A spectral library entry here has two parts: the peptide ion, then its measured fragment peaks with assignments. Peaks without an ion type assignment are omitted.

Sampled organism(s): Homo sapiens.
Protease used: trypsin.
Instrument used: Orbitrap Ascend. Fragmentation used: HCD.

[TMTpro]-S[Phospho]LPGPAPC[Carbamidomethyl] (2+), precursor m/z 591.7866
- 155.082 / 1 internal-PG
- 179.049 / 36 y1
- 252.136 / 1 internal-PGP
- 276.102 / 100 y2
- 305.216 / 2 tag ion
- 323.173 / 3 internal-PGPA
- 347.140 / 1 y3
- 487.322 / 36 b2-H3PO4
- 584.376 / 1 b3-H3PO4
- 585.300 / 3 b2
- 598.268 / 2 y6
- 641.397 / 15 b4-H3PO4
- 738.451 / 2 b5-H3PO4
- 739.374 / 12 b4
- 809.487 / 32 b6-H3PO4
- 879.470 / 4 a6
- 907.465 / 9 b6
Confidence in the match: high